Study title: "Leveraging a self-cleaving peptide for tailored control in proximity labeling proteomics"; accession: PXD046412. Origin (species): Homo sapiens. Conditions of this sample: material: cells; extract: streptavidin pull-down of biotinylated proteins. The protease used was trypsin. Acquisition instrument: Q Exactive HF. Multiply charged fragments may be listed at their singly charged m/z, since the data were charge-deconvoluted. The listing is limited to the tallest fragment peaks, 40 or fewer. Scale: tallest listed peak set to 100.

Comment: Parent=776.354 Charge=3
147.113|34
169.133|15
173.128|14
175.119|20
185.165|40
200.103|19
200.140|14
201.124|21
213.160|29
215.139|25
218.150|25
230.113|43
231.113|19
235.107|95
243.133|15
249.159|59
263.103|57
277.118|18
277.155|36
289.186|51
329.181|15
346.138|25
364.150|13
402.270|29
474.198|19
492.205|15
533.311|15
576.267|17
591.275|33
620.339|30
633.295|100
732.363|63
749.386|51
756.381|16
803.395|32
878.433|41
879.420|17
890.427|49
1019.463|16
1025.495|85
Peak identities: 147.113 -> y1, 200.103 -> int. AQ, 200.140 -> y2-H2O, 201.124 -> y2-NH3, 218.150 -> y2, 230.113 -> int. TQ, 235.107 -> a2, 263.103 -> b2, 277.118 -> int. FE, 289.186 -> y3, 329.181 -> int. TQV, 346.138 -> b3-H2O, 364.150 -> b3, 402.270 -> y4, 474.198 -> b4-H2O, 492.205 -> b4, 533.311 -> y5, 591.275 -> b5, 620.339 -> y6, 732.363 -> y7-NH3, 749.386 -> y7, 878.433 -> y8, 1025.495 -> y9
First choice: DFTQVFDSYAQFEESMIAAK (prob. 0.99)
Elemental formula: C105H151N23O35S | Theoretical neutral mass: 2326.0464 Da | Share of listed intensity explained: 61% | Backbone bonds with an ion: 13 of 19 | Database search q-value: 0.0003 | Protein's organism: Homo sapiens | Precursor neutral mass: 2326.040 Da